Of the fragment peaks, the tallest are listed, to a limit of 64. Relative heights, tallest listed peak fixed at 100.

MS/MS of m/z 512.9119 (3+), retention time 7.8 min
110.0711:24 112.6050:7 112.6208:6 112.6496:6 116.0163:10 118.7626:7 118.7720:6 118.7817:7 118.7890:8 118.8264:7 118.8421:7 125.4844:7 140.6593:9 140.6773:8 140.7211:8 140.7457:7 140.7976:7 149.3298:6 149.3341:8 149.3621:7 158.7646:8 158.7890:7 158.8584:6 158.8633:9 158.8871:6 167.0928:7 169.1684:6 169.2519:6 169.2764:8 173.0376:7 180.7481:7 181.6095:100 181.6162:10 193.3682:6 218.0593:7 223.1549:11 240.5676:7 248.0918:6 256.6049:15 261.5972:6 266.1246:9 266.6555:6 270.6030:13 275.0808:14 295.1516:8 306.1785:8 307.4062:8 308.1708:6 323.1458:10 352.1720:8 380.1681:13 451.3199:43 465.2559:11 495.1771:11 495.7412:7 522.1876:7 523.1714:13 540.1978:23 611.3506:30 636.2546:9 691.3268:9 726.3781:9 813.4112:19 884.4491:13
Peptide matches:
1. C[Carbamidomethyl]GGAGHIASDC[Carbamidomethyl]K[TMTpro]: 0.99
Elemental formula: C55[13C]7H102N18[15N]2O21S2 | Theoretical neutral mass: 1535.7145 Da | Cleavages seen: 8 of 11 | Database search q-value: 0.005 | Taxon: Homo sapiens | Precursor neutral mass: 1535.714 Da | Stretches of unproven order: C1-G2, A4-H6
Interpreted peaks: y1 at 451.32 | y2 at 611.35 | y2 2+ at 306.18 | y3 at 726.38 | y4 at 813.41 | y5 at 884.45 | b2 at 218.06 | b3 at 275.08 | b6 at 540.20 | b6 2+ at 270.60 | b6-H2O at 522.19 | b6-H2O 2+ at 261.60 | internal AGH at 266.12 | internal GHI at 308.17 | internal GAGH at 323.15 | Imm-H at 110.07

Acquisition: Sample species: Homo sapiens. The sample: material: Merkel cell carcinoma cells. The digesting enzyme was trypsin. Fragment spectra were generated by HCD and measured on Orbitrap Eclipse.